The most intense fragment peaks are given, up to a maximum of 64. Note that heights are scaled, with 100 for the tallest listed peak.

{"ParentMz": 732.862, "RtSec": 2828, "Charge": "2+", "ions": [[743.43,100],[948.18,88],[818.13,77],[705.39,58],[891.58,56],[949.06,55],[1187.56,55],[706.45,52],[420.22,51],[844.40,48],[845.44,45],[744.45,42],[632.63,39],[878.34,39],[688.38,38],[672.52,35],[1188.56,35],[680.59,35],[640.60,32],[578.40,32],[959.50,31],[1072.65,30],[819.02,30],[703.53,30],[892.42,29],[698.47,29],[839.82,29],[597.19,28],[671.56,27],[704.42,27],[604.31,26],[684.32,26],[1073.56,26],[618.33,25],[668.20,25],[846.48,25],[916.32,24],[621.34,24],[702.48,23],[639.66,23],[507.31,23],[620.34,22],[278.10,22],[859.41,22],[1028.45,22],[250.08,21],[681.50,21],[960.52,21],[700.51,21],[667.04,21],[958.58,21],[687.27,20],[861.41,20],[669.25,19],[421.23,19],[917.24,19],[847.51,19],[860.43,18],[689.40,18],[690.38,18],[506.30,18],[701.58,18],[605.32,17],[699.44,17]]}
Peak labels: 743.43 y7 | 1187.56 y11 | 420.22 y4 | 844.40 y8 | 744.45 y7 isotope | 1188.56 y11 isotope | 1072.65 y10 | 1073.56 y10 isotope | 621.34 b5 | 278.10 b2 | 1028.45 b9-NH3 | 250.08 a2 | 958.58 y9 | 421.23 y4 isotope
What it could be:
  NYDNNTPLIMAAK	0.99
Calculated mass: 1463.7079 Da
Bond coverage: 6 of 12
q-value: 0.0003
Precursor neutral mass: 1463.709 Da
Order not fixed by the main ion series: N1-Y2, P7-I9, M10-K13

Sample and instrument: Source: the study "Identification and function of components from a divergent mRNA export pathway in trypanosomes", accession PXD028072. The sample material stems from Trypanosoma cruzi Dm28c. Conditions of this sample: strain: Dm28c; genotype: wild type. The digest was prepared with trypsin. Measurements were performed with LTQ Orbitrap XL ETD as the instrument. Fragment tolerance: 0.5 m/z.